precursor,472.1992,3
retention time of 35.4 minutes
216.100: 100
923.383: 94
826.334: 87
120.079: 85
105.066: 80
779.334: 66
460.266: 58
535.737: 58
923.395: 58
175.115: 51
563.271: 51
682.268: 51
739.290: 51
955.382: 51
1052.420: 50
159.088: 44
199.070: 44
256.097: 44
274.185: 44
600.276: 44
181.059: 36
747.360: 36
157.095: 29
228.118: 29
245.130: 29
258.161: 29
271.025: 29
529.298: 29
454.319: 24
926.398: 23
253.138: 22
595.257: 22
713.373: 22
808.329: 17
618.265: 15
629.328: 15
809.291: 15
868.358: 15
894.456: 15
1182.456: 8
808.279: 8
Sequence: SQFPSC(gsh)WVR
Confidence: 0.85
Calculated monoisotopic mass: 1413.5806 Da | Matched intensity: 27% | Backbone bonds with an ion: 6 of 8 | Precursor neutral mass: 1413.576 Da | Stretches of unproven order: S1-Q2, V8-R9
Explained peaks: 120.079 Imm-F, 199.070 b2-NH3, 216.100 b2, 274.185 y2, 460.266 y3, 868.358 y4, 955.382 y5, 1052.420 y6, 1182.456 y7-NH3

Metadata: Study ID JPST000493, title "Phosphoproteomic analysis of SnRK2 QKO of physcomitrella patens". Experimental condition: organism: Physcomitrella patens. Proteolysis was carried out with trypsin. For these measurements the instrument was TripleTOF 5600.